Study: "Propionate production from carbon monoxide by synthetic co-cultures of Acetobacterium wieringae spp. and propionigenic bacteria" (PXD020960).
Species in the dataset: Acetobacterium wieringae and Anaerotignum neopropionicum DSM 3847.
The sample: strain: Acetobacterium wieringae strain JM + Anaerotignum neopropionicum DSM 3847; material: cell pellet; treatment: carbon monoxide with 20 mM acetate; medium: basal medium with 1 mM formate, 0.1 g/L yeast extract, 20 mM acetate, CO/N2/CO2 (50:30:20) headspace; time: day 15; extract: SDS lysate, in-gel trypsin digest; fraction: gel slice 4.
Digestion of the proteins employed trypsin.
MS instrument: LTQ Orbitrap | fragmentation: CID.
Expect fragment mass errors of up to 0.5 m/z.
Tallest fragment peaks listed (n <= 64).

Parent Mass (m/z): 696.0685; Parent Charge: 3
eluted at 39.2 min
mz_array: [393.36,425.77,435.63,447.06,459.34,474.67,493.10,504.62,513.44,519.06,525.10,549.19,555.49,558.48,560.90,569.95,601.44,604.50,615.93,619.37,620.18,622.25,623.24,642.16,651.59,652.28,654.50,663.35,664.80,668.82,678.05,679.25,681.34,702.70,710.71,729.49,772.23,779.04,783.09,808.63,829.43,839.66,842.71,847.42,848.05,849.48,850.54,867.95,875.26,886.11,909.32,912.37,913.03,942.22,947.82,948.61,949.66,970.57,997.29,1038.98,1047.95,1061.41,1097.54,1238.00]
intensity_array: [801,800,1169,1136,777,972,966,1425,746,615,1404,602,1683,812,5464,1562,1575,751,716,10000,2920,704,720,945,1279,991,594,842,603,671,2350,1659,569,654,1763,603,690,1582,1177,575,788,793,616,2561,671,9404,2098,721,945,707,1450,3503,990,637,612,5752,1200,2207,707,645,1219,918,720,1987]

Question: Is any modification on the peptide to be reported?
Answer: No, nothing to report.

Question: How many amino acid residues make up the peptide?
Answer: It has 19 residues.

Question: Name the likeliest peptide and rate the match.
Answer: TTQKPVLAVSIVPEETFVK - 0.99

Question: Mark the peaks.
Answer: 619.37 = b12 2+; 849.48 = y7; 948.61 = y8; 560.90 = b11-H2O 2+; 912.37 = b17-H2O 2+; 847.42 = b16 2+; 970.57 = b18 2+; 850.54 = y7 iso1; 1238.00 = b12; 569.95 = b11 2+; 504.62 = b10-H2O 2+; 949.66 = y8 iso1; 393.36 = y3; 839.66 = b8; 459.34 = b4; 513.44 = b10 2+

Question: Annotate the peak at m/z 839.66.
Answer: That's b8 at m/z 839.66, in other words the first 8 residues (TTQKPVLA), charge 1+.

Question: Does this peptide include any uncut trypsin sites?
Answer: Missed sites: 0.

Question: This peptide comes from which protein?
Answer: High-affinity zinc uptake system binding-protein ZnuA (znuA, A0A136WEP6, Anaerotignum neopropionicum), residues 33 to 51.